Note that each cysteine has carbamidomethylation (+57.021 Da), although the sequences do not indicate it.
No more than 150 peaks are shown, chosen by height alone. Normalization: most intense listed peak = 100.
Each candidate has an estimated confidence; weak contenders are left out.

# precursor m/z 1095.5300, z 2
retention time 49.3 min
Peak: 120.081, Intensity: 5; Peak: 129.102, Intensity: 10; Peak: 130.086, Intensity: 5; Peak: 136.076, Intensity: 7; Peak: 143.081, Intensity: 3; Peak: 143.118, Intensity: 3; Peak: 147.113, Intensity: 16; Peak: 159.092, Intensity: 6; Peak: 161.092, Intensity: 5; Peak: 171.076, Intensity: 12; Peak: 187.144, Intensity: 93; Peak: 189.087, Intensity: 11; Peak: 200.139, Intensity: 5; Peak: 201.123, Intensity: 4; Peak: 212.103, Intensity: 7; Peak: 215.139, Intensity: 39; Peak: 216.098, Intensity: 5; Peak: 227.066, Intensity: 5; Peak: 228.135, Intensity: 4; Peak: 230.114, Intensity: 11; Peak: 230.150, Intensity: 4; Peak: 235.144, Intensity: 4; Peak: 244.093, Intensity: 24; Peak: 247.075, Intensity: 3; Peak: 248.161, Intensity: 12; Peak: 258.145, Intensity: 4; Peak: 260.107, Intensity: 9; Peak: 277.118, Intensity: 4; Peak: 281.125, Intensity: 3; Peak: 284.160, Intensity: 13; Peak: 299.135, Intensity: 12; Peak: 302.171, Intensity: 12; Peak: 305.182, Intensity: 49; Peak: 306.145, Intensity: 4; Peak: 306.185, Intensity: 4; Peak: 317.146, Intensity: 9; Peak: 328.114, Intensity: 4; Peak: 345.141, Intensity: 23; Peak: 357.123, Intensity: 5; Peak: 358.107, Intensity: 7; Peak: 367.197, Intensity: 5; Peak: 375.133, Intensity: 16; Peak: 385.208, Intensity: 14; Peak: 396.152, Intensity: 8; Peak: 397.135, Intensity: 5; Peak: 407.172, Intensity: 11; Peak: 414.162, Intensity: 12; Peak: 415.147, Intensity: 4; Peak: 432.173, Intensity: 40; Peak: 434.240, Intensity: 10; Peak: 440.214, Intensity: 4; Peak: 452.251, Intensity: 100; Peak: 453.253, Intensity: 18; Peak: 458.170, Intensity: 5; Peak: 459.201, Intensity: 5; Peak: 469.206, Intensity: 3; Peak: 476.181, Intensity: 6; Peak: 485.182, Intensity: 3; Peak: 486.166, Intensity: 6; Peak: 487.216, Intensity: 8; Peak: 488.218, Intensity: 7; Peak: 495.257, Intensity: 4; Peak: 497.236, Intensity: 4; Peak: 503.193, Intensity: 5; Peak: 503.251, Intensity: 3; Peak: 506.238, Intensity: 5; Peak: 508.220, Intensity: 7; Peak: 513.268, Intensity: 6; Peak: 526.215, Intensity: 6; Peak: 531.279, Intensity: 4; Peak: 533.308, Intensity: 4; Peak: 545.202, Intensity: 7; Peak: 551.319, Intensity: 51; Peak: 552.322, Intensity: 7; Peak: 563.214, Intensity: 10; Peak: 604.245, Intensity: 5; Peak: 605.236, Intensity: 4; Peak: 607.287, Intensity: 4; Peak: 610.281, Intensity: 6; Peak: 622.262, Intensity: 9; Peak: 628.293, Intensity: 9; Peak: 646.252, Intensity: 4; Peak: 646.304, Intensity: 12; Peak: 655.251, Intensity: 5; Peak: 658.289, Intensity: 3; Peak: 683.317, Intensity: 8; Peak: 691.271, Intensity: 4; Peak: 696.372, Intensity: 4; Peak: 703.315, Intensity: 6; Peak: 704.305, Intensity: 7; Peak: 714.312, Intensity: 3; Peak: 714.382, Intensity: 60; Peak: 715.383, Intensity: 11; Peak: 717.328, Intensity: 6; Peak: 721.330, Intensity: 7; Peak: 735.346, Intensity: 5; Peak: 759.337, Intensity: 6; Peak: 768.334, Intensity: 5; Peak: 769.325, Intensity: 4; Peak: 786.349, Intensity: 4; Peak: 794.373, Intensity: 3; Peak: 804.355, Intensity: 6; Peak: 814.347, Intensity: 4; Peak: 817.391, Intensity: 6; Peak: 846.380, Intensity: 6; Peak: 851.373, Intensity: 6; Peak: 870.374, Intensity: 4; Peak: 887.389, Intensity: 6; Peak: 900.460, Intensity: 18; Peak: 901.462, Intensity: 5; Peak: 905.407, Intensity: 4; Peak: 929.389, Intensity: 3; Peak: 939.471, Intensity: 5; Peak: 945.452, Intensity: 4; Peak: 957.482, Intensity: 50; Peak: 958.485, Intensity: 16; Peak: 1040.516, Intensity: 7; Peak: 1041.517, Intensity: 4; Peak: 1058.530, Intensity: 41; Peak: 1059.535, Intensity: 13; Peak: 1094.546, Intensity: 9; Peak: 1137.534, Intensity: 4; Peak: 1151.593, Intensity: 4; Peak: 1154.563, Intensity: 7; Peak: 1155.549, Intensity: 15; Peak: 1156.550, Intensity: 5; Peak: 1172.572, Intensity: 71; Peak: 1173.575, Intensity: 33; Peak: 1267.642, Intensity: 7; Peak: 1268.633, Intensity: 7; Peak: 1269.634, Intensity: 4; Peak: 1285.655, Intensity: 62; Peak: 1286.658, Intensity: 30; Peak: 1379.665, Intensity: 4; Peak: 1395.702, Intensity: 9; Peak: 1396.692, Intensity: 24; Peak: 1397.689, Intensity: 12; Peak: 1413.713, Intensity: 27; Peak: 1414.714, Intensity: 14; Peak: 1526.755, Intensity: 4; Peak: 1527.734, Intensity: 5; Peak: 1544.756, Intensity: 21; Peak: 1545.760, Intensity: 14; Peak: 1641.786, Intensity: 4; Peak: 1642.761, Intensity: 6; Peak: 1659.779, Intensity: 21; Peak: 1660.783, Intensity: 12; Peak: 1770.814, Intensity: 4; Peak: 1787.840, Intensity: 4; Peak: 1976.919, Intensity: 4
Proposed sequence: TISTQDMQLNTGWYVFGTK
Probability: 99%
Modified residues: none
Monoisotopic mass: 2189.0463 Da
Precursor error: -0.4 ppm
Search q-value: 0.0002
Matched peaks:
immonium F: 120.08
y1-H2O: 129.10
y1-NH3: 130.09
immonium Y: 136.08
y1: 147.11
immonium W: 159.09
internal ST-CO: 161.09
internal ST-H2O: 171.08
a2: 187.14
internal ST: 189.09
internal LN-CO: 200.14
internal IS: 201.12
internal TQ-H2O: 212.10
b2: 215.14
internal NT: 216.10
internal LN: 228.14
internal TQ: 230.11
y2-H2O: 230.15
internal QD: 244.09
internal DM: 247.08
y2: 248.16
internal MQ: 260.11
b3-H2O: 284.16
internal STQ-H2O: 299.14
b3: 302.17
y3: 305.18
internal FGT: 306.15
y3 M+1: 306.19
internal STQ: 317.15
internal TQD: 345.14
internal QDM: 375.13
b4-H2O: 385.21
internal GWY: 407.17
internal STQD: 432.17
y4-H2O: 434.24
y4: 452.25
y4 M+1: 453.25
internal NTGW: 459.20
internal TQDM: 476.18
internal DMQL: 488.22
internal QDMQ: 503.19
internal GWYV: 506.24
internal TGWY: 508.22
b5-H2O: 513.27
b5: 531.28
y5-H2O: 533.31
y5: 551.32
y5 M+1: 552.32
b6-H2O: 628.29
b6: 646.30
y6-H2O: 696.37
y6: 714.38
y6 M+1: 715.38
b7-H2O: 759.34
b8-H2O: 887.39
y7: 900.46
y7 M+1: 901.46
b8: 905.41
y8-H2O: 939.47
y8: 957.48
y8 M+1: 958.49
y9-H2O: 1040.52
y9-H2O M+1: 1041.52
y9: 1058.53
y9 M+1: 1059.54
y10-H2O: 1154.56
y10-NH3: 1155.55
y10-NH3 M+1: 1156.55
y10: 1172.57
y10 M+1: 1173.58
y11-H2O: 1267.64
y11-NH3: 1268.63
y11-NH3 M+1: 1269.63
y11: 1285.66
y11 M+1: 1286.66
y12-H2O: 1395.70
y12-NH3: 1396.69
y12-NH3 M+1: 1397.69
y12: 1413.71
y12 M+1: 1414.71
y13-H2O: 1526.76
y13-NH3: 1527.73
y13: 1544.76
y13 M+1: 1545.76
y14-H2O: 1641.79
y14-NH3: 1642.76
y14: 1659.78
y14 M+1: 1660.78
y15-NH3: 1770.81
y15: 1787.84

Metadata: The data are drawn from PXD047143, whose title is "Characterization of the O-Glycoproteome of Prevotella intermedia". Species: Prevotella intermedia ATCC 25611 = DSM 20706. The sample: strain: ATCC 25611. Proteins were subjected to digestion with trypsin. Mass spectrometer used: Orbitrap Fusion Lumos.